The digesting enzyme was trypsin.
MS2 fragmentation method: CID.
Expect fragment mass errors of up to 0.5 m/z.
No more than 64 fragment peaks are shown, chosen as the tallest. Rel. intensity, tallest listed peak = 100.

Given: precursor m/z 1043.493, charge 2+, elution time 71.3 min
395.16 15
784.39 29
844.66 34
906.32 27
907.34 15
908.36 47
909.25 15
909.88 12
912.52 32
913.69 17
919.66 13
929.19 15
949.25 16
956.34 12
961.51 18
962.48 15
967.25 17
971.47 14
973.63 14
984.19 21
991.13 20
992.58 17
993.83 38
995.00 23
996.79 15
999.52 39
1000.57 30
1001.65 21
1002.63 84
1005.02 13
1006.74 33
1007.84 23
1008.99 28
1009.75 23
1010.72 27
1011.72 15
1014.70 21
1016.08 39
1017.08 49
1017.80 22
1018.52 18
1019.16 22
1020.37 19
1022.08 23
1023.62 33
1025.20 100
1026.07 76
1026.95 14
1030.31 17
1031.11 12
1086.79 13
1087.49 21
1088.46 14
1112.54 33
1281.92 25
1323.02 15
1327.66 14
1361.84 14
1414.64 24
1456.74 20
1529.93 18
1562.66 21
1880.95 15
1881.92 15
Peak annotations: 395.16 (y3) | 784.39 (y6) | 912.52 (y7) | 999.52 (y8) | 1112.54 (y9) | 1327.66 (y11) | 1414.64 (y12) | 1087.49 (b10) | 1562.66 (b14) | 956.34 (b9-H2O) | 913.69 (y7 iso1) | 1000.57 (y8 iso1) | 1088.46 (b10 iso1)
Suggested sequence: LEEGDQSSQLSQFLEGYR - highly likely, 90%
Formula: C89H136N24O34
Calculated monoisotopic mass: 2084.9651 Da
Intensity explained: 19%
Cleavages seen: 8 of 17
Neutral mass: 2084.971 Da
Residues whose order the peaks leave open: L1-Q6, S8-Q9, F13-L14, G16-R18